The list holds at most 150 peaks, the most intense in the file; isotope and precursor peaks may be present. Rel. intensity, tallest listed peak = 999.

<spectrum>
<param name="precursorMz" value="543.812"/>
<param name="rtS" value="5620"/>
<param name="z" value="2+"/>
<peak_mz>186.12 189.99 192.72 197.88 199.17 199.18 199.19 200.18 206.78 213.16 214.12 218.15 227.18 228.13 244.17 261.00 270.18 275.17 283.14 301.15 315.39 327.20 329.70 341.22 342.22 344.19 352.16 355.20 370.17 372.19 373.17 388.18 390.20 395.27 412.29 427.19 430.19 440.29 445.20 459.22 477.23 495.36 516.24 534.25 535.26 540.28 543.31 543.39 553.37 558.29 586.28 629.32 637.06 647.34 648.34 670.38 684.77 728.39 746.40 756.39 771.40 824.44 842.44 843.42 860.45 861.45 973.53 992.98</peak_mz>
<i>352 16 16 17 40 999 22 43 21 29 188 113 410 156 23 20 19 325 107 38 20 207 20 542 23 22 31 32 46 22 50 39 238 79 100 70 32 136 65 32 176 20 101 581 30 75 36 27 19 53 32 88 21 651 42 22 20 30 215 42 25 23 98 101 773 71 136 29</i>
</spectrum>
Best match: IINVLGSN[Deamidated]GKA
Reliability: 0.99
Matched intensity: 86% | Bond coverage: 9 of 10 | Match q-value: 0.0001 | From protein: fructose-bisphosphate aldolase (fbaA, Q8KDJ7) | Position in protein: 313-323 | Precursor neutral mass: 1085.609 Da
Fragment ions:
  218.15 y2
  275.17 y3
  390.20 y4
  477.23 y5
  534.25 y6
  647.34 y7
  746.40 y8
  860.45 y9
  973.53 y10
  227.18 b2
  341.22 b3
  440.29 b4
  553.37 b5
  372.19 y4-H2O
  373.17 y4-NH3
  459.22 y5-H2O
  516.24 y6-H2O
  629.32 y7-H2O
  728.39 y8-H2O
  842.44 y9-H2O
  843.42 y9-NH3
  199.18 a2
  412.29 a4
  186.12 int GK
  213.16 int VL
  214.12 int NV
  228.13 int IN
  270.18 int VLG
  301.15 int N[Deamidated]GK
  327.20 int INV
  388.18 int SN[Deamidated]GK
  200.18 a2 iso1
  342.22 b3 iso1
  535.26 y6 iso1
  648.34 y7 iso1
  861.45 y9 iso1

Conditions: The sample derives from Chlorobaculum tepidum TLS. Experimental condition: material: whole cell lysate; time: 40 hours post incubation. The protein sample was treated with trypsin for digestion. Which fragmentation method? HCD.